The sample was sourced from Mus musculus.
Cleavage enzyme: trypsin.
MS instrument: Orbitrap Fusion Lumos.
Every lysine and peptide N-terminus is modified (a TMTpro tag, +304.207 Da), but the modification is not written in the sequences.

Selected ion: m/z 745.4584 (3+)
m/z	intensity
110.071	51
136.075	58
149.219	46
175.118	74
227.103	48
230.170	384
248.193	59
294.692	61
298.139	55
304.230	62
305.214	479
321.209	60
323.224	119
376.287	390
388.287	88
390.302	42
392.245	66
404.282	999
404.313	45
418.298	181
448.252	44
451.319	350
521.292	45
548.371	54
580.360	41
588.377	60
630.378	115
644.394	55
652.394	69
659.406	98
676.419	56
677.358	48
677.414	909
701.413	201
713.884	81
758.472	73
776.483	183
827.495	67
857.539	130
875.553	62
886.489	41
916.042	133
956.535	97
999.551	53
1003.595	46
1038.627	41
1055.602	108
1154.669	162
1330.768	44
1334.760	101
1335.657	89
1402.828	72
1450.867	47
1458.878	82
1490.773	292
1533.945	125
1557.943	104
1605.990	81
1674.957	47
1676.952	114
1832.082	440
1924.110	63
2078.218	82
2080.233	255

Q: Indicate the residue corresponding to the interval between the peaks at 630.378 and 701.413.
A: A difference of 71.035 is observed; it matches alanine (A), residue mass 71.037.

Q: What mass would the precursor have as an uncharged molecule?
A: Using (m/z − 1.00728) × 3, the mass is 2233.353 Da.

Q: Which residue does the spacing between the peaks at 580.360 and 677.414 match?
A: The gap is 97.054, which matches proline (P), residue mass 97.053.

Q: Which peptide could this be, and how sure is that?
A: {"VPEAPKEVVPEK": "almost certain"}

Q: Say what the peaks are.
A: PE internal = 227.103, PEA internal = 298.139, tag ion = 305.214, a1 = 376.287, b1 = 404.282, y1 = 451.319, y2 = 580.360, b3 = 630.378, y3-H2O = 659.406, y3 = 677.414, b4 = 701.413, y4-H2O = 758.472, y4 = 776.483, PEAPK internal = 827.495, y5-H2O = 857.539, y5 = 875.553, y11++ = 916.042, PEAPKE internal = 956.535, b8 = 1458.878, y8 = 1533.945, b9 = 1557.943

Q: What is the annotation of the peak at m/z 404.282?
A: The peak at m/z 404.282 comes from b1, that is, the first residue (V), charge 1+.

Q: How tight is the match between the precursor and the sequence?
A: The calculated value is m/z 745.4574, and the resulting error is +1.3 ppm.

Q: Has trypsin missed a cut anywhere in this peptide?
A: The count is 1, after K6.